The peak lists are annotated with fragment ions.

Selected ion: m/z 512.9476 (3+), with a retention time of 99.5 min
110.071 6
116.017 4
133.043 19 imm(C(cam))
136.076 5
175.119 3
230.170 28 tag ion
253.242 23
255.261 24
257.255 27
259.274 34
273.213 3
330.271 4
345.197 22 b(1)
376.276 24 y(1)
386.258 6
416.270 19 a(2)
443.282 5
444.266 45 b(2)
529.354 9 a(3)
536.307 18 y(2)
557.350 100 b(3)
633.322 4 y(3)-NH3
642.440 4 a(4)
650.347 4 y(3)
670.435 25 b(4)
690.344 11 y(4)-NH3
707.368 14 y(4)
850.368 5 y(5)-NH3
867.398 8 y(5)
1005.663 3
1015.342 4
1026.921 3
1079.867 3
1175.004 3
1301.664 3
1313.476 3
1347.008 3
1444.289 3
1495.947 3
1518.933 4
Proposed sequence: (tmt)-DVLIC(cam)GNC(cam)K(tmt)
Probability correct: 99%
Mods: a TMT 6/10/11-plex tag on the N-terminus, carbamidomethylation on C5, carbamidomethylation on C8 and a TMT 6/10/11-plex tag on K9 | Formula: C59[13C]8H115N15[15N]2O19S2 | Monoisotopic mass: 1535.8206 Da | Precursor error: +0.3 ppm

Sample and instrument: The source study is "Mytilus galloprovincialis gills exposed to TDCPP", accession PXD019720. Species sampled: Mytilus galloprovincialis. Conditions of this sample: run type: fraction series; material: gills; mixed conditions: control, solvent control (acetone) and TDCPP 10 µg/L at 7 and 28 days; extract: high pH reversed-phase peptide fraction; fraction: fraction 5. Enzymatic digestion was performed using trypsin. Acquisition instrument: LTQ Orbitrap Elite.